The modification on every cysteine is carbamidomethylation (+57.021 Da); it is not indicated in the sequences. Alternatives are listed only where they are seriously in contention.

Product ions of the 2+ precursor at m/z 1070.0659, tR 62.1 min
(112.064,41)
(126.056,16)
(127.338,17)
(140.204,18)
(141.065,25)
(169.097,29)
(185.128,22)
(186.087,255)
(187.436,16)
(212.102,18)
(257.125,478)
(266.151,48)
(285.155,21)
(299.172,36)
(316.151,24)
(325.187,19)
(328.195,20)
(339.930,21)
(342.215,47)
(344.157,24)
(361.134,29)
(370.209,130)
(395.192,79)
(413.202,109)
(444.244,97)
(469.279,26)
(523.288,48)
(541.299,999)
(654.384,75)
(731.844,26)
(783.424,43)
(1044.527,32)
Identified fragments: 169.097 -> int. PA | 185.128 -> int. AL | 186.087 -> b2+ | 257.125 -> b3+ | 266.151 -> int. PPA | 299.172 -> int. NAL | 316.151 -> int. SDL | 342.215 -> a4+ | 361.134 -> int. STGD | 370.209 -> b4+ | 395.192 -> int. PPAE | 444.244 -> y4+ | 469.279 -> b5+ | 523.288 -> y5-H2O+ | 541.299 -> y5+ | 654.384 -> y6+ | 783.424 -> y7+
Match: ANALVSTGDVSDLIELPPAEK (0.90)
Mods: none; Share of listed intensity explained: 85%; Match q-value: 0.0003; Source protein: Glycine reductase complex proprotein (TPE_0063, S6A2E9); Residues: 364-384; Observed mass: 2138.117 Da

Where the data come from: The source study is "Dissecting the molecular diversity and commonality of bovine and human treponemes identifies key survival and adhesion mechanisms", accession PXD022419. Sample details: organism: Treponema pedis; material: cell pellet. Proteolysis: trypsin. Acquired on Q Exactive.